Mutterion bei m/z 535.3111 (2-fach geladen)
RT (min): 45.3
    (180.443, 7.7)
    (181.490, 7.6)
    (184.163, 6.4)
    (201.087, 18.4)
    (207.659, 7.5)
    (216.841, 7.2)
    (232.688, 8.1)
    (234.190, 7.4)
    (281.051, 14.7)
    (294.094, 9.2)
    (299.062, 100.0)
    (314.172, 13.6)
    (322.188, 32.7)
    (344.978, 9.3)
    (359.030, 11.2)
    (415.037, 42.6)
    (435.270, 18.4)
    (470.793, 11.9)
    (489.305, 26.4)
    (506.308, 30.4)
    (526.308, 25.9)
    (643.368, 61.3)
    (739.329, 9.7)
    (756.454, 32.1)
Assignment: EALLHALFR
How sure: 99%
Runners-up: none in contention
Chemical formula: C50H80N14O12 | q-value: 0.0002 | Species: Chlorobaculum tepidum | Order not fixed by the main ion series: F8-R9
Assigned peaks: 643.368 y5; 322.188 y2; 756.454 y6; 506.308 y4; 526.308 parent-18(2+); 435.270 y3; 201.087 b2; 314.172 b3; 470.793 y8(2+)

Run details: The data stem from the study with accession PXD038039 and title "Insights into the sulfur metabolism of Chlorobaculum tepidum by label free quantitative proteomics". The origin of the sample is Chlorobaculum tepidum TLS. Recorded for this sample: material: extracellular sulfur globules; time: 40 hours post incubation. Digested with trypsin. Note that fragmentation was by HCD.